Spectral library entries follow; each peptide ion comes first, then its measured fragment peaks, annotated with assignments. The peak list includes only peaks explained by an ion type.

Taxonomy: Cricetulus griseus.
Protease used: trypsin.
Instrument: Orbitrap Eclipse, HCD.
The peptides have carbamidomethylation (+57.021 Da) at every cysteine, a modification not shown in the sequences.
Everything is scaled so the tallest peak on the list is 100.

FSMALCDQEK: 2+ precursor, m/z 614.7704
129.102(77.6)(y1-H2O) 130.086(16.3)(y1-NH3) 147.112(35.2)(y1) 175.089(13.2)(internal-MA-CO) 191.084(13.5)(internal-SM-CO) 203.085(16.1)(internal-MA) 207.112(67.1)(a2) 219.079(11.2)(internal-SM) 235.107(56.0)(b2) 258.144(8.4)(y2-H2O)
276.063(19.5)(internal-CD) 290.117(15.2)(internal-SMA) 348.136(24.9)(b3-H2O) 366.148(9.7)(b3) 387.187(13.5)(y3-NH3) 404.122(9.9)(internal-CDQ) 404.212(13.1)(y3) 437.184(9.7)(b4) 519.239(20.4)(y4) 533.166(8.7)(internal-CDQE)
679.267(73.9)(y5) 792.353(81.8)(y6) 863.390(100.0)(y7) 994.428(59.4)(y8) 1081.462(50.8)(y9)
Match confidence: 99%